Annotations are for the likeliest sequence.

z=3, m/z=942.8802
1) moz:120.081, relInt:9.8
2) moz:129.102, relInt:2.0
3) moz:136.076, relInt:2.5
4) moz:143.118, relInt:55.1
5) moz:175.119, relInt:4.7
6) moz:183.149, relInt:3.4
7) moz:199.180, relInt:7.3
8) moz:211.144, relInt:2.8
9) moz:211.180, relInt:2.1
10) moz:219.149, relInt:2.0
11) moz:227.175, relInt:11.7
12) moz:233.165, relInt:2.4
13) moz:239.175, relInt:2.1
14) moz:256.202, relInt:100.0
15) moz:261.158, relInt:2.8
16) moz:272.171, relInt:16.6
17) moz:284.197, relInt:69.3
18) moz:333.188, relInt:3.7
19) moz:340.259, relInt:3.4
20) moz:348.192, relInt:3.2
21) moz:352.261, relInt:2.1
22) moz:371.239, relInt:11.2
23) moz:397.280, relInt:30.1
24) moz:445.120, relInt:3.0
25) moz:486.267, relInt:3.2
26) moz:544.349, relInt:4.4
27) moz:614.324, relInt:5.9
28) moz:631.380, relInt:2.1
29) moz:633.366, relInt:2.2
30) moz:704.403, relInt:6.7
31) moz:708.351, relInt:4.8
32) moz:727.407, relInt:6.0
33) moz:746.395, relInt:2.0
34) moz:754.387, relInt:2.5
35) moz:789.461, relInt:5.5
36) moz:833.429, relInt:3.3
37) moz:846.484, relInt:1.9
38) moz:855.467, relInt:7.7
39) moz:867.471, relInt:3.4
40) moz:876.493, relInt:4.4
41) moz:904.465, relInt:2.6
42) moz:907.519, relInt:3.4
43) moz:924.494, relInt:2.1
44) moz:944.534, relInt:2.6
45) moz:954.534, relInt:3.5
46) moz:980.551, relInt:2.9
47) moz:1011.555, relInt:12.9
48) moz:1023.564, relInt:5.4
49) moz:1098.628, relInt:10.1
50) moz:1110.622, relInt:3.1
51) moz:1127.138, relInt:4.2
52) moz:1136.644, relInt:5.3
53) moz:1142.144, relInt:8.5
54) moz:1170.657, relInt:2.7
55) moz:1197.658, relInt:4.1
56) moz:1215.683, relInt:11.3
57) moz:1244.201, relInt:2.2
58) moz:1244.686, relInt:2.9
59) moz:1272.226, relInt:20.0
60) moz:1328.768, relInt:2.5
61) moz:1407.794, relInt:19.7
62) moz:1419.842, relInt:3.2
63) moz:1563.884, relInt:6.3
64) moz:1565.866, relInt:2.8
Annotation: 175.119: y1, 272.171: y2, 371.239: y3, 486.267: y4, 614.324: y5, 727.407: y6, 855.467: y7, 954.534: y8, 1011.555: y9, 1110.622: y10, 1197.658: y11, 1407.794: y13, 704.403: y13^2+, 1563.884: y15, 907.519: y17^2+, 1098.628: y21^2+, 1142.144: y22^2+, 1215.683: y23^2+, 1272.226: y24^2+, 1328.768: y25^2+, 284.197: b2, 397.280: b3, 544.349: b4, 631.380: b5, 1419.842: b13, 143.118: a1, 256.202: a2, 183.149: internal PL-CO, 199.180: internal LL-CO, 211.144: internal PL, 227.175: internal LL, 233.165: internal LF-CO, 261.158: internal LF, 348.192: internal LFS, 120.081: F immonium
Sequence: [Carbamidomethyl]-LLLFSPSVVHLGVPLSVGVQLQDVPR (prob. 90%)
Modified residues: carbamidomethylation on the N-terminus; Calculated monoisotopic mass: 2825.6167 Da; Error: +0.7 ppm; Share of listed intensity explained: 84%; Backbone bonds with an ion: 19 of 25; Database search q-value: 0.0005; Precursor neutral mass: 2825.619 Da; Residues whose order the peaks leave open: P6-V9, H10-L11, G12-V13, P14-L15

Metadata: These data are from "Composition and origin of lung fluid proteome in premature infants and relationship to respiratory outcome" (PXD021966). Organism of origin: Homo sapiens. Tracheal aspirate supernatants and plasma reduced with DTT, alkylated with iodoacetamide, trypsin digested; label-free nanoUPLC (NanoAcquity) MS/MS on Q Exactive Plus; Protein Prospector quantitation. Conditions of this sample: material: blood plasma; clinical group: intubated premature infant with lung injury. Protein cleavage by trypsin. These are HCD spectra.